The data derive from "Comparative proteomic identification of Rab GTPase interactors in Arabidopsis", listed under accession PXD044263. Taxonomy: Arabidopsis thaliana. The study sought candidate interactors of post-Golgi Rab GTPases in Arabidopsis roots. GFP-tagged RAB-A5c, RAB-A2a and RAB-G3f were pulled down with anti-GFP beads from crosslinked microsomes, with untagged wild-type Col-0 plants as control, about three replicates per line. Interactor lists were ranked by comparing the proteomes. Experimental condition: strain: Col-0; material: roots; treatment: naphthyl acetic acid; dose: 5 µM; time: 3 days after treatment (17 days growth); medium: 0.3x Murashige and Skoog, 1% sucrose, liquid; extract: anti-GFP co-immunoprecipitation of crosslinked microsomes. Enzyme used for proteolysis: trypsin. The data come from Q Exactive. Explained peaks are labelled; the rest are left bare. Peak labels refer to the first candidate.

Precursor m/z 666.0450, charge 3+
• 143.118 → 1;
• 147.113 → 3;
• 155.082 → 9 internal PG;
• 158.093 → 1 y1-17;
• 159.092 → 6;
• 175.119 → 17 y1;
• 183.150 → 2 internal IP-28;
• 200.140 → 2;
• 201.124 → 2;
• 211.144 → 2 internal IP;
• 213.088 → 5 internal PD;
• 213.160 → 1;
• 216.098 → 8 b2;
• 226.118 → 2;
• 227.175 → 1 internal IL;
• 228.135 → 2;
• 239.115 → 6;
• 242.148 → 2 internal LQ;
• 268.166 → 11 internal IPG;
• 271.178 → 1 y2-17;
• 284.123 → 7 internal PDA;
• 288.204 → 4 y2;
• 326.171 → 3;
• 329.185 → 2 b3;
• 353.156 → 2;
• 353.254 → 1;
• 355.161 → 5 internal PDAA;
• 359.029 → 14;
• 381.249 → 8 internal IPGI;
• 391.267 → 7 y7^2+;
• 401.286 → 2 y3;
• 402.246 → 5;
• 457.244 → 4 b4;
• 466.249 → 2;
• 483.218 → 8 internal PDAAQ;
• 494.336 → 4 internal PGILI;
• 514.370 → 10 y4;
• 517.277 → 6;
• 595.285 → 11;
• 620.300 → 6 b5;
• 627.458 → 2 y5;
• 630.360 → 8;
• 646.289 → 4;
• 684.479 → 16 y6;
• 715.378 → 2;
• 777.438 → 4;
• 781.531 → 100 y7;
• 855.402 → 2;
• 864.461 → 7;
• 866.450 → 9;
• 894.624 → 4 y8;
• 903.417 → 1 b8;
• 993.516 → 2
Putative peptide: NTLQYPDAAQIPGILIIR (0.99)
Elemental formula: C91H150N24O26 | Cleavages seen: 13 of 17